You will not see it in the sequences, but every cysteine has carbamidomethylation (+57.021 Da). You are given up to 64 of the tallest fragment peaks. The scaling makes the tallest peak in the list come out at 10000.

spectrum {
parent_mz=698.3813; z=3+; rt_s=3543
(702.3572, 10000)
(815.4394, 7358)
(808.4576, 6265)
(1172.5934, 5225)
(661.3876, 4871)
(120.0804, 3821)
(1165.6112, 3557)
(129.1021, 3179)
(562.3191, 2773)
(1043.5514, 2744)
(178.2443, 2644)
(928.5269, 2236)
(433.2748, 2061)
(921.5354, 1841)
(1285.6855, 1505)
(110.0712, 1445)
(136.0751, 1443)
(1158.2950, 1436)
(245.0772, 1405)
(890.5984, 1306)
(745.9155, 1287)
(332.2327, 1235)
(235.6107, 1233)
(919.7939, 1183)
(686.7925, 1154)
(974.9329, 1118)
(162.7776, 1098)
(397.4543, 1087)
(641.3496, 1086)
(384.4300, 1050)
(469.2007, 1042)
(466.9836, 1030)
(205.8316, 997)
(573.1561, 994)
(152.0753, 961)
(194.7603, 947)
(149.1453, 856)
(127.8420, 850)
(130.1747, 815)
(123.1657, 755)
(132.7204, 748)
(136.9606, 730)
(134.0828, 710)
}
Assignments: 332.2327 -> y3 +GKK, 433.2748 -> y4 +T, 562.3191 -> y5 +E, 661.3876 -> y6 +V, 808.4576 -> y7 +F, 921.5354 -> y8 +L, 1165.6112 -> y10 +DE, 702.3572 -> b5, 815.4394 -> b6 +I, 928.5269 -> b7 +I, 1043.5514 -> b8 +D, 1172.5934 -> b9 +E, 1285.6855 -> b10 +L, 129.1021 -> y1-H2O, 245.0772 -> int DE, 120.0804 -> immonium F
Call: (ac)-RLFQDIIDELFVETGKK (0.50)

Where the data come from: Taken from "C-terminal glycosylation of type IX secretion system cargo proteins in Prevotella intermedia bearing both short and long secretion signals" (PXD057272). Sampled organism(s): Prevotella intermedia ATCC 25611 = DSM 20706. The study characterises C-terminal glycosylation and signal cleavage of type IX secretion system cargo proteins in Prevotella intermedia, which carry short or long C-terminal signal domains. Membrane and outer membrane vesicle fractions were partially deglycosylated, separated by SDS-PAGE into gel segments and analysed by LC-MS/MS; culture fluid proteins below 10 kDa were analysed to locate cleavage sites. Sample conditions: strain: ATCC 25611; medium: brain-heart infusion and tryptic soy broth with hemin, vitamin K and cysteine; time: 24 h growth. Protein digestion was performed with trypsin. Measured on Orbitrap Fusion Lumos.